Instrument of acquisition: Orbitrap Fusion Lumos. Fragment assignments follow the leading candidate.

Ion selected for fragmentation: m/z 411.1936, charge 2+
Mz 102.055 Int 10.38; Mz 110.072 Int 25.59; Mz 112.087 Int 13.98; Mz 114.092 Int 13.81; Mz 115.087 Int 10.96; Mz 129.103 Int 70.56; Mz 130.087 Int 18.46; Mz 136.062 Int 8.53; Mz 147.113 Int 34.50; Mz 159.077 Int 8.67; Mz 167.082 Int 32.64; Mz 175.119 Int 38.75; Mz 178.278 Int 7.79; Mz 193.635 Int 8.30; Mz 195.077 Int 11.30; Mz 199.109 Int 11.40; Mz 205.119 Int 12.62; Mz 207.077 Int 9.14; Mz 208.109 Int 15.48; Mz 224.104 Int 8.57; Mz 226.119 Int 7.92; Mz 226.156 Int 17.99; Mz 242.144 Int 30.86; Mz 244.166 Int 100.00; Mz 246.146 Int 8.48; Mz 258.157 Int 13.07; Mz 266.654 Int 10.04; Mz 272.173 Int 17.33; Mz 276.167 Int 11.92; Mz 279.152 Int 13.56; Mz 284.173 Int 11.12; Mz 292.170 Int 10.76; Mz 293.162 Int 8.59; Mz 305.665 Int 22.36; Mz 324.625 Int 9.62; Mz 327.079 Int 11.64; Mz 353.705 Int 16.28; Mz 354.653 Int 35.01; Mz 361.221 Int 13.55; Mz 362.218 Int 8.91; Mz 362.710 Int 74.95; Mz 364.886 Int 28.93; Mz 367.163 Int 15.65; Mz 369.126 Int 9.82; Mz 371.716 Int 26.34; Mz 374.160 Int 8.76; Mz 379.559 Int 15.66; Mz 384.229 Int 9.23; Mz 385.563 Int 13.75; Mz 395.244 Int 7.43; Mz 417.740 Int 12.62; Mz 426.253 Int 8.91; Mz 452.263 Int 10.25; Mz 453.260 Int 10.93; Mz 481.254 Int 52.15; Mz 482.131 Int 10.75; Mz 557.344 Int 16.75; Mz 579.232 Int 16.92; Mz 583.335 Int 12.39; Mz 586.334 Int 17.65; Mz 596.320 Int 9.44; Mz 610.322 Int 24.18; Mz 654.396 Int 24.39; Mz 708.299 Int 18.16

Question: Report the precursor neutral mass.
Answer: Computed: 820.373 Da. Method: (m/z − 1.00728) × 2.

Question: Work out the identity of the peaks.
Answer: y1 (147.113), y2 (244.166), y6 (708.299), y6++ (354.653), y1-H2O (129.103), y1-NH3 (130.087), y2-H2O (226.156), y4-H3PO4 (384.229), y6-H3PO4 (610.322), y6-H3PO4++ (305.665), precursor-H3PO4++ (362.218), imm(E) (102.055)

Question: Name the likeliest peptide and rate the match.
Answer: IPEAS[Phospho]PK
Estimated confidence: near certain, 99%

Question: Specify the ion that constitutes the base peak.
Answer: m/z 244.166 is labelled y2, which refers to the last 2 residues (PK), charge 1+.

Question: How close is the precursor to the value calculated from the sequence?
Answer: m/z (calc) = 411.1939; error = -0.7 ppm.

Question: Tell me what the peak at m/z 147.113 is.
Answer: m/z 147.113 is assigned as y1, that is, the last residue (K), charge 1+.